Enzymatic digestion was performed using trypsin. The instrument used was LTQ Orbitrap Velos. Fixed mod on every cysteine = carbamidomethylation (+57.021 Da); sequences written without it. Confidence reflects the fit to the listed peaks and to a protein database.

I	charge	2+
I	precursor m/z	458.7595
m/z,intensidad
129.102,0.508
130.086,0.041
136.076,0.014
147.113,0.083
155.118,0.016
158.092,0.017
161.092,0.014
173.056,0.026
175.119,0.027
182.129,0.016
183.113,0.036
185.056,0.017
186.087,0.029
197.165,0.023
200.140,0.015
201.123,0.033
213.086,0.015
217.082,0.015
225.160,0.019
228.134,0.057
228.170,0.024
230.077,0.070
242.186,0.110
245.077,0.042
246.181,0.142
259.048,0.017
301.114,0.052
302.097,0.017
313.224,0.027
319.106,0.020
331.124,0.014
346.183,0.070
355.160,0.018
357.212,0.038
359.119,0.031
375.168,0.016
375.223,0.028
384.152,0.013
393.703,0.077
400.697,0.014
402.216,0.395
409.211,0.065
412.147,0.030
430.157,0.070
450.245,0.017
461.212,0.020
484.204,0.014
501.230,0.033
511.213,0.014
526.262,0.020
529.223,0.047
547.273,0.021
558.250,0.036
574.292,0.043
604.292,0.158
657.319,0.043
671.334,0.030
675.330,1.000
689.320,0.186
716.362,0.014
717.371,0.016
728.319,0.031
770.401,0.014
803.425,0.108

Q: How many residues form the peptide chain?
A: 9 amino acid residues.

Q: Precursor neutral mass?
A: Subtract 1.00728 from the m/z and multiply the result by 2: 915.504 Da.

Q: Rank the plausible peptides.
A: IKAGGDEVK
Match confidence: 99%
Other possibilities: nothing close

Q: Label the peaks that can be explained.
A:
129.102  y1-H2O
130.086  y1-NH3
147.113  y1
173.056  internal GD
186.087  internal AGG
200.140  internal KA
217.082  internal DE-CO
225.160  b2-NH3
228.170  y2-H2O
230.077  internal GGD
242.186  b2
245.077  internal DE
246.181  y2
301.114  internal AGGD
302.097  internal GDE
313.224  b3
357.212  y3-H2O
359.119  internal GGDE
375.223  y3
393.703  y8-NH3++
402.216  y8++
450.245  p-NH3++
547.273  y5
604.292  y6
657.319  y7-H2O
671.334  b7
675.330  y7
770.401  b8
803.425  y8

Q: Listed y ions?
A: y1, y2, y3, y5, y6, y7 and y8.

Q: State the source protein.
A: Na(+)/H(+) exchange regulatory cofactor NHE-RF1 (MGAL_10B090183, A0A8B6EU84), residues 79 to 87.

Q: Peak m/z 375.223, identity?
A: Assignment for m/z 375.223: y3, i.e. the last 3 residues (EVK), charge 1+.

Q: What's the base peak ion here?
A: The m/z 675.330 peak is y7, meaning the last 7 residues (AGGDEVK), charge 1+.